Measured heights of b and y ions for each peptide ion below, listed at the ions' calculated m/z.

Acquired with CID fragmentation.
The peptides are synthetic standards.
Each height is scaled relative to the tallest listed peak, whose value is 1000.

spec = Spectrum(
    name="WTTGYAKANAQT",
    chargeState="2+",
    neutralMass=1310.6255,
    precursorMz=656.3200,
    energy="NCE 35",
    peak_list=[
    (248.124,72,"y2"),
    (288.134,226,"b2"),
    (316.672,1,"y6++"),
    (319.161,36,"y3"),
    (389.182,21,"b3"),
    (433.204,36,"y4"),
    (440.222,4,"b8++"),
    (446.203,39,"b4"),
    (462.233,7,"y9++"),
    (497.243,20,"b9++"),
    (512.757,142,"y10++"),
    (532.762,68,"b10++"),
    (563.280,22,"y11++"),
    (596.791,1000,"b11++"),
    (609.267,225,"b5"),
    (632.336,197,"y6"),
    (680.304,114,"b6"),
    (703.373,449,"y7"),
    (808.399,104,"b7"),
    (866.437,140,"y8"),
    (879.436,83,"b8"),
    (923.458,247,"y9"),
    (993.479,191,"b9"),
    (1024.506,601,"y10"),
    (1064.516,249,"b10"),
    (1125.553,41,"y11"),
    (1192.575,14,"b11")
]
)

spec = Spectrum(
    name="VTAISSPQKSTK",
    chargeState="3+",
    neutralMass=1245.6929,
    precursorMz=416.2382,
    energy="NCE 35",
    peak_list=[
    (147.113,5,"y1"),
    (201.123,109,"b2"),
    (232.147,2,"y4++"),
    (248.160,1,"y2"),
    (272.160,8,"b3"),
    (296.177,2,"y5++"),
    (335.193,10,"y3"),
    (344.703,12,"y6++"),
    (385.245,20,"b4"),
    (388.219,19,"y7++"),
    (431.735,79,"y8++"),
    (456.761,2,"b9++"),
    (463.287,6,"y4"),
    (472.277,3,"b5"),
    (488.277,113,"y9++"),
    (500.277,13,"b10++"),
    (523.796,1000,"y10++"),
    (550.801,13,"b11++"),
    (574.320,247,"y11++"),
    (591.346,1,"y5"),
    (688.399,3,"y6"),
    (775.431,1,"y7"),
    (784.420,1,"b8"),
    (862.463,1,"y8"),
    (912.515,1,"b9")
]
)

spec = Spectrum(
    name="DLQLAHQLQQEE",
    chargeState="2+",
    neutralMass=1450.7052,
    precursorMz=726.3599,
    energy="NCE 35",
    peak_list=[
    (229.118,5,"b2"),
    (277.103,48,"y2"),
    (357.177,21,"b3"),
    (403.711,2,"b7++"),
    (405.162,128,"y3"),
    (456.215,1,"y7++"),
    (460.253,7,"b8++"),
    (470.261,25,"b4"),
    (524.283,53,"b9++"),
    (533.220,103,"y4"),
    (541.298,41,"b5"),
    (548.275,1,"y9++"),
    (588.312,174,"b10++"),
    (612.304,41,"y10++"),
    (646.304,20,"y5"),
    (652.833,1000,"b11++"),
    (668.846,11,"y11++"),
    (678.357,21,"b6"),
    (774.363,12,"y6"),
    (806.416,37,"b7"),
    (911.422,46,"y7"),
    (919.500,371,"b8"),
    (982.459,36,"y8"),
    (1047.558,611,"b9"),
    (1095.543,37,"y9"),
    (1175.617,338,"b10"),
    (1223.601,2,"y10"),
    (1304.659,12,"b11")
]
)

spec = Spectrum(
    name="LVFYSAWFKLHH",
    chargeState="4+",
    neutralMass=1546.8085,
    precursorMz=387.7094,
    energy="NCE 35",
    peak_list=[
    (136.078,39,"y3+++"),
    (147.071,2,"y2++"),
    (156.077,49,"y1"),
    (203.614,10,"y3++"),
    (213.160,106,"b2"),
    (227.799,3,"y5+++"),
    (267.661,5,"y4++"),
    (289.826,156,"y6+++"),
    (293.136,8,"y2"),
    (313.505,111,"y7+++"),
    (341.195,119,"y5++"),
    (342.515,113,"y8+++"),
    (360.228,87,"b3"),
    (396.870,10,"y9+++"),
    (406.220,21,"y3"),
    (434.235,1000,"y6++"),
    (445.893,635,"y10+++"),
    (464.920,30,"b11+++"),
    (469.753,547,"y7++"),
    (478.915,31,"y11+++"),
    (513.269,377,"y8++"),
    (523.292,85,"b4"),
    (534.315,10,"y4"),
    (594.801,31,"y9++"),
    (610.324,46,"b5"),
    (628.347,1,"b10++"),
    (668.335,1,"y10++"),
    (681.361,23,"b6"),
    (681.383,23,"y5"),
    (717.870,1,"y11++"),
    (867.440,1,"b7"),
    (867.462,1,"y6"),
    (1014.508,1,"b8")
]
)